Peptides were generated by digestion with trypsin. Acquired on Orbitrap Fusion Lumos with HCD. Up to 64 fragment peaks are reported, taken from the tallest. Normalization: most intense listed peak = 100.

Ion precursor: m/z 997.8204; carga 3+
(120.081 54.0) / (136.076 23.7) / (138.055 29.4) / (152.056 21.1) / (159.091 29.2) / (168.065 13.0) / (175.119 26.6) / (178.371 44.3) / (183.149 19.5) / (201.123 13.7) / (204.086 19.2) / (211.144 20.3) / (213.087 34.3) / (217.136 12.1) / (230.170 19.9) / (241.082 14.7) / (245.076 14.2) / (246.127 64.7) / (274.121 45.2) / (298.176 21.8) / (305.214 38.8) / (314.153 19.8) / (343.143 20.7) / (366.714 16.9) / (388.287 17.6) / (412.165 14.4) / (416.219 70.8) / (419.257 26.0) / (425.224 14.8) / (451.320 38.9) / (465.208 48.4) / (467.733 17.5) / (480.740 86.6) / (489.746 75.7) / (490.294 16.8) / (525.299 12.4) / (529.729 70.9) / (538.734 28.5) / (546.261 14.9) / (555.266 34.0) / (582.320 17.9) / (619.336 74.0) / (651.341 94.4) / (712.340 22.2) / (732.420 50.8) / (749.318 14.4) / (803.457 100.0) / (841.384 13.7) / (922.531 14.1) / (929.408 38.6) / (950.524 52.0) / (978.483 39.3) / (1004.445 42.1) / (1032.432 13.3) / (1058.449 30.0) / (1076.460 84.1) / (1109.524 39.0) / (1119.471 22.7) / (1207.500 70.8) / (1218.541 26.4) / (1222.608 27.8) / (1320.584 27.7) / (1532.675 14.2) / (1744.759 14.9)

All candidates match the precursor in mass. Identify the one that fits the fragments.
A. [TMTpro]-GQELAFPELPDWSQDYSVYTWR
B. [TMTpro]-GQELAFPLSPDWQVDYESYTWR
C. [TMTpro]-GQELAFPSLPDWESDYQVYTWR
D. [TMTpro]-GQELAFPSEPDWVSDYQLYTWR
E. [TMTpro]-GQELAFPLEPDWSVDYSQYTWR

B, namely [TMTpro]-GQELAFPLSPDWQVDYESYTWR. Ion types: b and y; matched: 6 for A, 13 for B, 9 for C, 7 for D and 6 for E.

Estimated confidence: 99%
Peaks accounted for:
| m/z | ion |
|---|---|
| 120.081 | immonium F |
| 136.076 | immonium Y |
| 159.091 | immonium W |
| 175.119 | y1 |
| 298.176 | internal-PLS |
| 305.214 | intact tag |
| 490.294 | b2 |
| 619.336 | b3 |
| 712.340 | y5 |
| 732.420 | b4 |
| 803.457 | b5 |
| 841.384 | y6 |
| 922.531 | a6 |
| 950.524 | b6 |
| 1004.445 | y7 |
| 1119.471 | y8 |
| 1218.541 | y9 |
| 1532.675 | y11 |
| 1744.759 | y13 |